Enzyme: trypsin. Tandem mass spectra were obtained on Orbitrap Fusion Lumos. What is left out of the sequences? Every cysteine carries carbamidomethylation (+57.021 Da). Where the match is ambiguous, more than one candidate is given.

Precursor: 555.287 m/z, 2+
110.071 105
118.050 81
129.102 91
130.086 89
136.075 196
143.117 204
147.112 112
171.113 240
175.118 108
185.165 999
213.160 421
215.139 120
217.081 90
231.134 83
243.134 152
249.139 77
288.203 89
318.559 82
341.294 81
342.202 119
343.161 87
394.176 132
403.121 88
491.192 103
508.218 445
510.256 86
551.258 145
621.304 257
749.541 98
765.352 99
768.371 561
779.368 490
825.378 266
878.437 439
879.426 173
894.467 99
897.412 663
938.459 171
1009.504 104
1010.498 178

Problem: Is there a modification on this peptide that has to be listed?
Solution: Nope.

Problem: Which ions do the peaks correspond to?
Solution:
- 147.112: y1
- 394.176: y3
- 508.218: y4
- 621.304: y5
- 768.371: y6
- 897.412: y7
- 1010.498: y8
- 213.160: b2
- 342.202: b3
- 129.102: y1-H2O
- 130.086: y1-NH3
- 491.192: y4-NH3
- 185.165: a2
- 215.139: internal-LE-CO
- 243.134: internal-LE

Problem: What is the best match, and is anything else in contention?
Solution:
* VLEFLNCSK (firm, 99%)
Probably mixed in: VAIEWYEAK/2 at m/z 554.79, with b2 171.113, y4 510.256, y6 825.378, y7 938.459, y8 1009.504